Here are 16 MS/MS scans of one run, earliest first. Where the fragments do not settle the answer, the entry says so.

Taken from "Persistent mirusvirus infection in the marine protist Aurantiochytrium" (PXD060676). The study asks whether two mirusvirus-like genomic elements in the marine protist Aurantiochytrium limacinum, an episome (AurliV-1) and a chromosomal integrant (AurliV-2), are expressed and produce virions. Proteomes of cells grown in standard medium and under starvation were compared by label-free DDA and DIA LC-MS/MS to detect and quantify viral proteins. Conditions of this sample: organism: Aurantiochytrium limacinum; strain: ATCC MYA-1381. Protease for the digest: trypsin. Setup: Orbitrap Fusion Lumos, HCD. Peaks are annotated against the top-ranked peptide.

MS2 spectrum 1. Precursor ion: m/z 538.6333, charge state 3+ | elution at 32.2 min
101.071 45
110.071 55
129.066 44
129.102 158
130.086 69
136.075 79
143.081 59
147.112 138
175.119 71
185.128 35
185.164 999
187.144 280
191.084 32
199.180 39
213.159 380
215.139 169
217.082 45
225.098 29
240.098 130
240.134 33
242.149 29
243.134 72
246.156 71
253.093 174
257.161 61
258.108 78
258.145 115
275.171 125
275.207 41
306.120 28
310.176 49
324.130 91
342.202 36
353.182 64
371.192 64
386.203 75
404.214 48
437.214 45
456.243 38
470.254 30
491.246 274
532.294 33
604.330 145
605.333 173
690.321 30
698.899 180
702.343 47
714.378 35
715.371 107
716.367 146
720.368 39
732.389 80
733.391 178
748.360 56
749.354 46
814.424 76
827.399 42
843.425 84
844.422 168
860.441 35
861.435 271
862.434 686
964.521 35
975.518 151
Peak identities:
147.112 y1 +K
275.207 y2 +K
964.521 y8
532.294 y9 2+ +V
253.093 b2 +DH
324.130 b3 +A
437.214 b4 +I
129.102 y1-H2O
130.086 y1-NH3
306.120 b3-H2O
225.098 a2
110.071 immonium H
136.075 immonium Y
Candidate peptides:
- DHAILVGTYRPDKK selected as M+1, probability 90%
Molecular formula: C72H117N21O21

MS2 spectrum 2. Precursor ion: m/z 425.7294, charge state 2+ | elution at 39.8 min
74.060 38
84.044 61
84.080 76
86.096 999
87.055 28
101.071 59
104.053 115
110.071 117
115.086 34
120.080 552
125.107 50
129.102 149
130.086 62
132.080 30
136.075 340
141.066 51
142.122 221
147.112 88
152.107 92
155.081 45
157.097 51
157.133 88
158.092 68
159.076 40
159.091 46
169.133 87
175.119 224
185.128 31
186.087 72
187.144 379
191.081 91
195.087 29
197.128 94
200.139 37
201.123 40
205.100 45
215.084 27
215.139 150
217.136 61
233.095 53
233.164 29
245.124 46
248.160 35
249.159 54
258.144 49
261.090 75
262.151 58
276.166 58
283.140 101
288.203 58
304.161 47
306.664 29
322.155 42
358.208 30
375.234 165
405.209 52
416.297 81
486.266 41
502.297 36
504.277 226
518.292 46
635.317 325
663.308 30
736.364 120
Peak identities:
175.119 y1 +R
262.151 y2 +S
375.234 y3 +L
504.277 y4 +E
635.317 y5 +M
736.364 y6 +T
215.139 b2 +LT
158.092 y1-NH3
245.124 y2-NH3
358.208 y3-NH3
486.266 y4-H2O
197.128 b2-H2O
187.144 a2
201.123 int LS
205.100 int TM-CO
215.084 int TM-H2O
233.095 int TM
261.090 int ME
74.060 immonium T
84.044 immonium E-H2O
86.096 immonium L/I
104.053 immonium M
Candidate peptides:
- LTMELSR selected as M+1, probability 99%
Molecular formula: C35H64N10O12S

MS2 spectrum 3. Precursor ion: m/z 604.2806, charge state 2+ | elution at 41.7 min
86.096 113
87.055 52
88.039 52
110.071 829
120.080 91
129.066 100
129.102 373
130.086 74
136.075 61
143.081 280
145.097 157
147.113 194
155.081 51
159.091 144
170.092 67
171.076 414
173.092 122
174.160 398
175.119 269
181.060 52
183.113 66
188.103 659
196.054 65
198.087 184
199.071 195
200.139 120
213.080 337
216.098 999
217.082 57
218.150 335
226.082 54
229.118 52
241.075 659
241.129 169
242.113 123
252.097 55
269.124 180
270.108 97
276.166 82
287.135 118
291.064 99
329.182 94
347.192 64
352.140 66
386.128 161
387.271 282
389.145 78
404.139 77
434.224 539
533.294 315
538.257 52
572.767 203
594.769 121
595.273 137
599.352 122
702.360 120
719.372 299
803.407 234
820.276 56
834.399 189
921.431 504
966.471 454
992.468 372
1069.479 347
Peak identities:
175.119 y1 +R
387.271 y3 +LV
599.352 y5 +PD
702.360 y6 +C
803.407 y7 +T
966.471 y8 +Y
1069.479 y9 +C
241.075 b2 +HC
404.139 b3 +Y
820.276 b7
386.128 b3-H2O
213.080 a2
594.769 p-H2O 2+
86.096 immonium L/I
88.039 immonium D
110.071 immonium H
136.075 immonium Y
595.273 p-H2O 2+ M+1
Candidate peptides:
- HCYTCPDLVR selected as M+1, probability 90%
Molecular formula: C51H79N15O15S2

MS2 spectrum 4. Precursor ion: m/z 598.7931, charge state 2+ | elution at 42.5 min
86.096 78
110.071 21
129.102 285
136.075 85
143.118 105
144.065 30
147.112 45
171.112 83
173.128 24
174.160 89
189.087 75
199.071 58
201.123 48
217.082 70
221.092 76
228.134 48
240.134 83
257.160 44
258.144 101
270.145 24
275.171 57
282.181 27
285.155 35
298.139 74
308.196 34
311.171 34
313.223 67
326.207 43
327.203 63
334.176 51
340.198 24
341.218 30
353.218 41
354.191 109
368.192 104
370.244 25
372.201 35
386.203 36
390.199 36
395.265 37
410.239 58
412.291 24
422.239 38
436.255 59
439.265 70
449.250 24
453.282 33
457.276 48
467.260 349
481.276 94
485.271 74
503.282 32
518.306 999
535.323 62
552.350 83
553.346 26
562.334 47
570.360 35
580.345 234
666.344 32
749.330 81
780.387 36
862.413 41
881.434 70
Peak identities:
147.112 y1 +K
275.171 y2 +Q
749.330 y6
862.413 y7 +L
221.092 b2 +YG
334.176 b3 +L
129.102 y1-H2O
257.160 y2-H2O
258.144 y2-NH3
386.203 y3-H2O
86.096 immonium L/I
136.075 immonium Y
Candidate peptides:
- YGLLTEDEQK selected as M+1, probability 75%

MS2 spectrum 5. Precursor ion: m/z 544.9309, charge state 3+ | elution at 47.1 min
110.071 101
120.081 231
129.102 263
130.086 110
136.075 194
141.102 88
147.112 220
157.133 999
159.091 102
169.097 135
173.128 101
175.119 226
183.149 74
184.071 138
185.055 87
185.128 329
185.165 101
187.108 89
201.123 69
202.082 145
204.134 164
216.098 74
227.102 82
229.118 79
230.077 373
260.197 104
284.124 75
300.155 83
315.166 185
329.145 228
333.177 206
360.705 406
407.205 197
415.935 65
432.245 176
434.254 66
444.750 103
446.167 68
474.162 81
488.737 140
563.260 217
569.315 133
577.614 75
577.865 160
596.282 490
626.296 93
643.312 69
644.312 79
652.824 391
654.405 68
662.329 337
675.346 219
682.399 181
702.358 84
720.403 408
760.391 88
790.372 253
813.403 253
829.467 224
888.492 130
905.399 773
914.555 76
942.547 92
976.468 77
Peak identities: none
Candidate peptides: no reliable match

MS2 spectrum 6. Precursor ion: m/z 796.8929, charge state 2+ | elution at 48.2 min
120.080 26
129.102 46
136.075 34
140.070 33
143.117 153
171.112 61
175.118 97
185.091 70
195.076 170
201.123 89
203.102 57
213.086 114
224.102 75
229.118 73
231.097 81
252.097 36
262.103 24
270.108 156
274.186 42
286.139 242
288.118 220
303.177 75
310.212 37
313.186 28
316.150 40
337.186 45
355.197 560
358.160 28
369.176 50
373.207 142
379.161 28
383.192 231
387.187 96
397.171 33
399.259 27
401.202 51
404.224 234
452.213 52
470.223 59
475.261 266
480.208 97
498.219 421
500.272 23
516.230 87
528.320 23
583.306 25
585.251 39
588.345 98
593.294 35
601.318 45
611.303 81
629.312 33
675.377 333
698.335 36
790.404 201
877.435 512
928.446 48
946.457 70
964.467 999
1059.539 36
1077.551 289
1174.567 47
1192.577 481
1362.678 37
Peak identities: none
Candidate peptides: unidentified

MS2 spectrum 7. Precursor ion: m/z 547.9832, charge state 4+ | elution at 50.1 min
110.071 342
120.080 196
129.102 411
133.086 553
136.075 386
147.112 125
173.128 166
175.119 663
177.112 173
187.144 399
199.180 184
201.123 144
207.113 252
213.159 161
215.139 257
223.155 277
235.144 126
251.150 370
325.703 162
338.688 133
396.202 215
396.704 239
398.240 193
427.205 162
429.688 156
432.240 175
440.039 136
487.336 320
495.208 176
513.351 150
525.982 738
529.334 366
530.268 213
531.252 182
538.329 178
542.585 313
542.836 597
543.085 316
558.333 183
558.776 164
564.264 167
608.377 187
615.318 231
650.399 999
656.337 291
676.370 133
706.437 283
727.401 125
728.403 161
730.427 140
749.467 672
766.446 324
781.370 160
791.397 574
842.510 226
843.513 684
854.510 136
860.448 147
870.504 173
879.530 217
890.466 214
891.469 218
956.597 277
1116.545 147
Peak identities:
175.119 y1 +R
427.205 y3 +HD
564.264 y4 +H
429.688 y6 2+ +FM[+15.9949]
495.208 y7 2+ +M
110.071 immonium H
120.080 immonium F
Candidate peptides:
- ENNVHFMDNVMFM[+15.9949]HHDR, probability 60%

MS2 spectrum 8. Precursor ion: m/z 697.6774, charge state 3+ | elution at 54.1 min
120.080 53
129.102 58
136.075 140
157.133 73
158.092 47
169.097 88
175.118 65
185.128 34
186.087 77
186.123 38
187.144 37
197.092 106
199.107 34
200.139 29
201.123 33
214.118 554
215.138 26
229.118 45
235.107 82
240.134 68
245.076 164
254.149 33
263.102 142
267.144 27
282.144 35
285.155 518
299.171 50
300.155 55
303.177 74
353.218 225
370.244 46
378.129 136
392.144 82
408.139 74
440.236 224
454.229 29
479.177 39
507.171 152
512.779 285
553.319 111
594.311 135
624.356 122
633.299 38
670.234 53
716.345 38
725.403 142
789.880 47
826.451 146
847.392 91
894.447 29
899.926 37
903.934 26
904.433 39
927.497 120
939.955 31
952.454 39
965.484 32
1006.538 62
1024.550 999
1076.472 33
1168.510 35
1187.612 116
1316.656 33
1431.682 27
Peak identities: none
Candidate peptides: unassigned

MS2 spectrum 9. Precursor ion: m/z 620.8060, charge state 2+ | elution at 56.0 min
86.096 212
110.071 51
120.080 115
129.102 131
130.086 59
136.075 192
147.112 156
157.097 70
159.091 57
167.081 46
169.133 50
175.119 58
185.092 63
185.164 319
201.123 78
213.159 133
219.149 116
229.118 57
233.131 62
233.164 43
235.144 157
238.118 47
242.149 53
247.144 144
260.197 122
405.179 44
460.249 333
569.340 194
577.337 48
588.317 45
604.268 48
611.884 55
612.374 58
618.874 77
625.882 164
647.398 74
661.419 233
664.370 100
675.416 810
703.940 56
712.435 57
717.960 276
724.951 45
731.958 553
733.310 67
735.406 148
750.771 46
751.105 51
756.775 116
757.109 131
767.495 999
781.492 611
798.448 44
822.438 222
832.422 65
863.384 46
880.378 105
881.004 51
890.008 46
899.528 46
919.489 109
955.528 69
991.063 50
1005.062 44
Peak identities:
175.119 y1 +R
604.268 y5
733.310 y6 +E
880.378 y7 +F
247.144 b2 +VF
219.149 a2
86.096 immonium L/I
120.080 immonium F
Candidate peptides:
- VFIFEQEDGR selected as M+1, probability 85%
Molecular formula: C56H82N14O18

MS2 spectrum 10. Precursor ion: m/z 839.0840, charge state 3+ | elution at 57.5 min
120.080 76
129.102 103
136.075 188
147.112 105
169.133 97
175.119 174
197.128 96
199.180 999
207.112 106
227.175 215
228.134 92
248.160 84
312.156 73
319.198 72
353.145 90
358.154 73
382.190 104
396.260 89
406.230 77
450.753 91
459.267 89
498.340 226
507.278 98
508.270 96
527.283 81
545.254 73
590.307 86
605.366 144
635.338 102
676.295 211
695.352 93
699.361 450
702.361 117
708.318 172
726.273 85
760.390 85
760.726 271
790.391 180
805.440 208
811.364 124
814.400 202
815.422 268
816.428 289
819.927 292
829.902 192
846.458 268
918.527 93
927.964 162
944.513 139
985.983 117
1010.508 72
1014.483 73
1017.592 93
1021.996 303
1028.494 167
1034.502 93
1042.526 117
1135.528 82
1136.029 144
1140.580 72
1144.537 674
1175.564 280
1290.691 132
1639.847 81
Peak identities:
147.112 y1 +K
248.160 y2 +T
319.198 y3 +A
406.230 y4 +S
507.278 y5 +T
635.338 y6 +Q
805.440 y8 +GL
918.527 y9 +L
1017.592 y10 +V
1290.691 y13 +GTD
819.927 y16 2+ +PNH
927.964 y18 2+ +SE
1021.996 y20 2+ +GM
1144.537 y23 2+ +GGM
227.175 b2 +II
129.102 y1-H2O
1135.528 y23-H2O 2+
1136.029 y23-NH3 2+
1175.564 b24-H2O 2+
199.180 a2
228.134 int IGG
Candidate peptides:
- IIGGMGMSEPNHGTDVLGLQTSATK selected as M+1, probability 99%
Molecular formula: C105H176N30O37S2

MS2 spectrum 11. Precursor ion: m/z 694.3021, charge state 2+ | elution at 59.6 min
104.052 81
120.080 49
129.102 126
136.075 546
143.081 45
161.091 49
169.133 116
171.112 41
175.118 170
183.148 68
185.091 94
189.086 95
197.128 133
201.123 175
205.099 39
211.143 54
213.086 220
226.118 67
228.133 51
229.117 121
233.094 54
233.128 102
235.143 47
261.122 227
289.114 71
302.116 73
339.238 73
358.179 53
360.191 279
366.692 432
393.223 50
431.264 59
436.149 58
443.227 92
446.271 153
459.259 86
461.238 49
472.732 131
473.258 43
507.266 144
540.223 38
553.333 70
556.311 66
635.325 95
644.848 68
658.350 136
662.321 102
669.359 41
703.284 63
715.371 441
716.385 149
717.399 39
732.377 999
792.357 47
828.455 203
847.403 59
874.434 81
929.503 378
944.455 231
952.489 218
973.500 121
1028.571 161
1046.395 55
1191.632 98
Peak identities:
175.118 y1 +R
540.223 y4 +CFD
703.284 y5 +Y
1046.395 y8 +NND
229.117 b2 +DL
201.123 a2
120.080 immonium F
136.075 immonium Y
Candidate peptides:
- DLINNDYCFDR, probability 75%

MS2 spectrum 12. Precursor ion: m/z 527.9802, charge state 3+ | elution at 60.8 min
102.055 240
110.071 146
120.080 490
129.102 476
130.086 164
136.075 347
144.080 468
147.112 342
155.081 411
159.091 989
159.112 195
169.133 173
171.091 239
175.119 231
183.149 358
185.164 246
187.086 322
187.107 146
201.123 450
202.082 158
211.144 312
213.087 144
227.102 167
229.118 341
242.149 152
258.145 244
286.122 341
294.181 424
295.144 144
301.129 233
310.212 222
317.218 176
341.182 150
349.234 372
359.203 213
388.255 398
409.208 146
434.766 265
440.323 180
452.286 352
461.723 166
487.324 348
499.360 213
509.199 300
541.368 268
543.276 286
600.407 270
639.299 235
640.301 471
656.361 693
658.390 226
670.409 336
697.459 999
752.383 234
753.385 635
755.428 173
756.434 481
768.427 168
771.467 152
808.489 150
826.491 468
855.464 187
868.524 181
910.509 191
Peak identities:
147.112 y1 +K
317.218 y3 +AV
159.112 y3 2+
388.255 y4 +A
487.324 y5 +V
600.407 y6 +L
697.459 y7 +P
349.234 y7 2+
543.276 b5
656.361 b6 +I
755.428 b7 +V
129.102 y1-H2O
130.086 y1-NH3
808.489 y8-H2O
211.144 b2-NH3
242.149 int VAA
310.212 int PLV
452.286 int PLVAA
102.055 immonium E
756.434 b7 M+1
Candidate peptides:
- VKEADIVEPLVAAVK selected as M+1, probability 99%
Molecular formula: C72H125N17O22

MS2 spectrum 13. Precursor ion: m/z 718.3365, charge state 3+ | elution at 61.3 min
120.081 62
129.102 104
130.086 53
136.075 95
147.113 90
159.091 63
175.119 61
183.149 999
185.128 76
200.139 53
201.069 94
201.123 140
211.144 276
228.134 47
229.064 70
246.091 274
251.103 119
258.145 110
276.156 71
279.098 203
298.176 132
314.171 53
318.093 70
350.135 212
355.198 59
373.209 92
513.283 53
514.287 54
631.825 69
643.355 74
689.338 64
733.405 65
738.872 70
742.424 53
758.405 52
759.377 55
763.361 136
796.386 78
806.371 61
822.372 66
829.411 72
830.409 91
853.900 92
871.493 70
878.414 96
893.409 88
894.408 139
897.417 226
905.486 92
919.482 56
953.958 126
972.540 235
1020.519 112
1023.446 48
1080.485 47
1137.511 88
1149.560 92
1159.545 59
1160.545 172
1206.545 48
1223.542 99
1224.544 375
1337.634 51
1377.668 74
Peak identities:
147.113 y1 +K
276.156 y2 +E
373.209 y3 +P
643.355 y5 +NR
742.424 y6 +V
905.486 y7 +Y
1020.519 y8 +D
1149.560 y9 +E
631.825 y10 2+ +L
1377.668 y11 +D
689.338 y11 2+
738.872 y12 2+ +V
796.386 y13 2+ +D
853.900 y14 2+ +D
897.417 y15 2+ +S
953.958 y16 2+ +L
246.091 b2 +MN
129.102 y1-H2O
130.086 y1-NH3
258.145 y2-H2O
355.198 y3-H2O
229.064 b2-NH3
318.093 int SDD
136.075 immonium Y
Candidate peptides:
- MNLSDDVDLEDYVNRPEK selected as M+1, probability 99%
Molecular formula: C90H142N24O35S

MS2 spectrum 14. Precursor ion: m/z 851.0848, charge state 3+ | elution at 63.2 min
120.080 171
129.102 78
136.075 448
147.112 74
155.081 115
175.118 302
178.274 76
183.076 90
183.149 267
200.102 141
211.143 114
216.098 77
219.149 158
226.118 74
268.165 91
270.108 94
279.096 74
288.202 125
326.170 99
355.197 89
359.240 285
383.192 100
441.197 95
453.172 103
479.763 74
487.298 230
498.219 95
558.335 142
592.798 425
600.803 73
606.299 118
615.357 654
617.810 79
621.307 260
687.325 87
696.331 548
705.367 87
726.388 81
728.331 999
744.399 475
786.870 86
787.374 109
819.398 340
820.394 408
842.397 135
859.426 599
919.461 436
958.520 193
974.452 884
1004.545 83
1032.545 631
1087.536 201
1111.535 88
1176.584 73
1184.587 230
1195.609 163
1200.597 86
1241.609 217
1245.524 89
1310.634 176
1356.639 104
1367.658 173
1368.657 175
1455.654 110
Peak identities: none
Candidate peptides: unidentified

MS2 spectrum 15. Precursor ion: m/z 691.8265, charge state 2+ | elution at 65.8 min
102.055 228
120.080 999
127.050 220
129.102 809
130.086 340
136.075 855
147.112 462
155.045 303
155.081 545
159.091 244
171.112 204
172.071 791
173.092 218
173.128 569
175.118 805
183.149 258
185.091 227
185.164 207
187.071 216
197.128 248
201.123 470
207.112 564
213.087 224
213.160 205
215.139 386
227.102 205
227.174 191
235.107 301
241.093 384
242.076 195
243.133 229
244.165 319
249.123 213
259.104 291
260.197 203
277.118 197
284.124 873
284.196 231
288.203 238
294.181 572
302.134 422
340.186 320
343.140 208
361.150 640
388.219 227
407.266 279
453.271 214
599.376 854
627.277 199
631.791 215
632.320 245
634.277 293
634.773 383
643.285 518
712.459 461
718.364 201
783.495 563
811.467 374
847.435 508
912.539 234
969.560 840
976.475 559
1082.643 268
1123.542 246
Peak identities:
147.112 y1 +K
294.181 y2 +F
407.266 y3 +L
847.435 y6 +YNY
976.475 y7 +E
1123.542 y8 +F
172.071 b2 +GN
259.104 b3 +S
129.102 y1-H2O
130.086 y1-NH3
155.045 b2-NH3
241.093 b3-H2O
242.076 b3-NH3
102.055 immonium E
120.080 immonium F
136.075 immonium Y
Candidate peptides:
- GNSFEYNYLFK selected as M+1, probability 99%
Molecular formula: C66H88N14O19

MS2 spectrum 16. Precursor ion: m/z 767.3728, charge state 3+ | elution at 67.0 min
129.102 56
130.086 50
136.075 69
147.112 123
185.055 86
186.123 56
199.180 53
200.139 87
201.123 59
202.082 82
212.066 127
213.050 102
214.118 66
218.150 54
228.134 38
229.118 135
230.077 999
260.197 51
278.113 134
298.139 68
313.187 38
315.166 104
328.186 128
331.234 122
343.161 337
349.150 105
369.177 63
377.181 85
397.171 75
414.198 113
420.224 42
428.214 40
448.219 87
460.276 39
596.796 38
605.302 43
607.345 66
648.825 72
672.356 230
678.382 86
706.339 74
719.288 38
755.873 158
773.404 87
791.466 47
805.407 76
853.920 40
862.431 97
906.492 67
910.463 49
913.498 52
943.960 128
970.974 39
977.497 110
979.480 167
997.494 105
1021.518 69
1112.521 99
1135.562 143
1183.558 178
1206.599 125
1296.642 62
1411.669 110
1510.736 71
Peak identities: none
Candidate peptides: no reliable match